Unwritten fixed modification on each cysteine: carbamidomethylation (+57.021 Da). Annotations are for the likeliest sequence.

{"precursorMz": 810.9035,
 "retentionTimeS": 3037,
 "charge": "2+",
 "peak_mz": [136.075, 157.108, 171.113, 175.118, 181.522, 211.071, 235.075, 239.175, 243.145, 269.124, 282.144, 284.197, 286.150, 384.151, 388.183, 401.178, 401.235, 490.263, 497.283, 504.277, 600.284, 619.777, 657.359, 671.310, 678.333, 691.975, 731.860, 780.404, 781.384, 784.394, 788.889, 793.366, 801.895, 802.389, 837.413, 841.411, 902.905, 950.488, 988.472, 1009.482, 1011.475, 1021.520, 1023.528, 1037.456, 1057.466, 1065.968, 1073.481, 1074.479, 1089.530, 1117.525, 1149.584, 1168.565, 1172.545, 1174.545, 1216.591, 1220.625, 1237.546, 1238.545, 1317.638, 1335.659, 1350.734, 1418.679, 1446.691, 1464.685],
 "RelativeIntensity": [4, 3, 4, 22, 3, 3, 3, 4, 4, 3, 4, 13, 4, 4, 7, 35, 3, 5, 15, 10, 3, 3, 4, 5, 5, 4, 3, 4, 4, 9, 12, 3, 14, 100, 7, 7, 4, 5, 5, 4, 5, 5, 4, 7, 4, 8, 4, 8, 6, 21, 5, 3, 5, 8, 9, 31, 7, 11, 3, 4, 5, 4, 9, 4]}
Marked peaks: 175.118 y1 +R | 504.277 y4 +VTE | 837.413 y7 +GFE | 950.488 y8 +L | 1021.520 y9 +A | 1149.584 y10 +Q | 1220.625 y11 +A | 1335.659 y12 +D | 1464.685 y13 +E | 286.150 b2 +RE | 401.178 b3 +D | 671.310 b6 +AQA | 784.394 b7 +L | 841.411 b8 +G | 988.472 b9 +F | 1117.525 b10 +E | 1216.591 b11 +V | 1317.638 b12 +T | 1446.691 b13 +E | 157.108 y1-H2O | 388.183 y3-NH3 | 269.124 b2-NH3 | 384.151 b3-NH3 | 1089.530 a10 | 1418.679 a13 | 801.895 prec-H2O++ | 802.389 prec-NH3++ | 171.113 internal LG
Peptide: REDAQALGFEVTER
Estimated confidence: confident, 99%
Mods: none
Calculated mass: 1619.7903 Da
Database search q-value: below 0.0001
Neutral mass: 1619.792 Da

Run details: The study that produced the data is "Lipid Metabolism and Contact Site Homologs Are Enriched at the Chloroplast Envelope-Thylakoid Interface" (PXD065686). This one is from Lathyrus oleraceus. Sample details: material: chloroplast membrane fraction; extract: sucrose gradient membrane fraction, in-gel tryptic digest. Proteolytic enzyme: trypsin. Tandem mass spectra were obtained on Orbitrap Eclipse.